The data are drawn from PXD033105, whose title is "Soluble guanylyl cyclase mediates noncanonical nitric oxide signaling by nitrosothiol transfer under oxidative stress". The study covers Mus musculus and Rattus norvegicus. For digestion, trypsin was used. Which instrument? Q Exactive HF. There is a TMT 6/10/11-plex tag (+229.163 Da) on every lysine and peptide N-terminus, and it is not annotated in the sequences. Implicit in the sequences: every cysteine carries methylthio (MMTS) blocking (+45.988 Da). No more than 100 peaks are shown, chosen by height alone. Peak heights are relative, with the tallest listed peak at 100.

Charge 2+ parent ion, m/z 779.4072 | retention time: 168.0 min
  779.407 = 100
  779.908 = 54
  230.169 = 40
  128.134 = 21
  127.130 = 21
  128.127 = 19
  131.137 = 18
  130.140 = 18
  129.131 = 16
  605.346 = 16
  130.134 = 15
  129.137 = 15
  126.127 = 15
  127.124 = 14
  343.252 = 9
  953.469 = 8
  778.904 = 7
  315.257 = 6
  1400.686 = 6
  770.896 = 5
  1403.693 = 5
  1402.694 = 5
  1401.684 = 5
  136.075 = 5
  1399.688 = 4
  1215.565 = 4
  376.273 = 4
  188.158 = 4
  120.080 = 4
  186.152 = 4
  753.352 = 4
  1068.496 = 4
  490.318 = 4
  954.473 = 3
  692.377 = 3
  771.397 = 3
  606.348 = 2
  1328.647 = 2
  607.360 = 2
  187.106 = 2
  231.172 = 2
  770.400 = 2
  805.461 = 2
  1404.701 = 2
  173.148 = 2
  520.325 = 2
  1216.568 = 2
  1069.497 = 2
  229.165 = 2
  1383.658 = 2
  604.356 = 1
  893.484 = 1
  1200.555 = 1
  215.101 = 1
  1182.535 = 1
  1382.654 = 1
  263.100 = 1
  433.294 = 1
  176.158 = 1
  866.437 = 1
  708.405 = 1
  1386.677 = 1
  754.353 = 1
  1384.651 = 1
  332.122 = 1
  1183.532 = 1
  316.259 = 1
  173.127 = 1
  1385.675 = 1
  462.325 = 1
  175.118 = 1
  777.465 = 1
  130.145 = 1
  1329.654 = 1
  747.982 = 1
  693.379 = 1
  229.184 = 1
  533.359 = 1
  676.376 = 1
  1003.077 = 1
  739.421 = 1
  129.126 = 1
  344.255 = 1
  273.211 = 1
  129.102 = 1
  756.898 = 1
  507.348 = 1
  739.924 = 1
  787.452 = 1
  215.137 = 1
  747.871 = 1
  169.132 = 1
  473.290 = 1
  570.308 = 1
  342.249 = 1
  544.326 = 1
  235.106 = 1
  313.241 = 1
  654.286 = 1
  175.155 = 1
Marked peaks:
y1 376.27
y3 604.36
y4 753.35
y5 866.44
y6 953.47
y8 1215.57
b1 343.25
b2 490.32
b3 605.35
b4 692.38
b5 805.46
b7 1068.50
b8 1182.54
y2-NH3 473.29
b5-H2O 787.45
a1 315.26
a2 462.33
a5 777.47
p-H2O++ 770.40
p-NH3++ 770.90
p++ 779.41
internal-FD-CO 235.11
internal-FD 263.10
immonium F 120.08
intact tag 230.17
reporter ion 126.13
reporter ion 127.12
reporter ion 127.13
reporter ion 128.13
reporter ion 128.13
reporter ion 129.13
reporter ion 129.13
reporter ion 129.14
reporter ion 130.13
reporter ion 130.14
reporter ion 130.15
reporter ion 131.14
intact tag isotope 231.17
a1 isotope 316.26
b1 isotope 344.26
b3 isotope 606.35
b4 isotope 693.38
y4 isotope 754.35
p-NH3++ isotope 771.40
p++ isotope 779.91
y6 isotope 954.47
b7 isotope 1069.50
b8 isotope 1183.53
y8 isotope 1216.57
Possible peptides:
1. LFDSICNNK (0.99)
Mods: only the fixed ones; Chemical formula: C62[13C]8H114N14[15N]2O19S2; Calculated monoisotopic mass: 1556.8097 Da; Share of listed intensity explained: 85%; Bond coverage: 8 of 8; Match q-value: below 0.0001; Precursor neutral mass: 1556.800 Da; Order taken from the database: none